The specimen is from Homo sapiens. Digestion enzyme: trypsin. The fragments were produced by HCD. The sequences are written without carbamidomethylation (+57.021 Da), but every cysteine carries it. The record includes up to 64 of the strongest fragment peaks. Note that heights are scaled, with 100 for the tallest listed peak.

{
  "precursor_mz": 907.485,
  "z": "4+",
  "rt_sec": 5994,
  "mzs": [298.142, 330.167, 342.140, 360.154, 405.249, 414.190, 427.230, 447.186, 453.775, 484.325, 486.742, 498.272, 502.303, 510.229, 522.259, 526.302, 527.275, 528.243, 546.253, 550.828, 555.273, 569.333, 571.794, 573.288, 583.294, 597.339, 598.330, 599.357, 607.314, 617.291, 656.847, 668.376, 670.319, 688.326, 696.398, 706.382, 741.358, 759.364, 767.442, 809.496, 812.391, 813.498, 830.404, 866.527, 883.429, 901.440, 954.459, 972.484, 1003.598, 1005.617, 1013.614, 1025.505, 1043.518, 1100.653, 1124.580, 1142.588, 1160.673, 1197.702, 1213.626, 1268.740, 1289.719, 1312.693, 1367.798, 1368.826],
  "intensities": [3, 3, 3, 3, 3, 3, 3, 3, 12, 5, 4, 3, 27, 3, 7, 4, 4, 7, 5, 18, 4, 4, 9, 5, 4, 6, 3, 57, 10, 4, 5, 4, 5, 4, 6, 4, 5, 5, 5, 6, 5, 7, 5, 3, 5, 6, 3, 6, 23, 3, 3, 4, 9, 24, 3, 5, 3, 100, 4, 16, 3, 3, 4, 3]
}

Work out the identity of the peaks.
ion	m/z
y4	484.325
y7	809.496
y7²⁺	405.249
y8²⁺	453.775
y9	1003.598
y9²⁺	502.303
y10	1100.653
y10²⁺	550.828
y11	1197.702
y11²⁺	599.357
y12	1268.740
y13	1367.798
b5	360.154
b6	447.186
b7	546.253
b8	617.291
b9	688.326
b10	759.364
b11	830.404
b12	901.440
b13	972.484
b14	1043.518
b15	1142.588
b16	1213.626
b17	1312.693
b5-H2O	342.140
b7-H2O	528.243
b9-H2O	670.319
b10-H2O	741.358
b11-H2O	812.391
b12-H2O	883.429
b13-H2O	954.459
b14-H2O	1025.505
b15-H2O	1124.580
internal TEV	330.167

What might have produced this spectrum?
1) GSSGASVAAAAAAAVAVVESMVTATEVAPPPPPVEVPIR: high

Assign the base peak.
What appears at m/z 1197.702 is y11, namely the last 11 residues (PPPPPVEVPIR), charge 1+.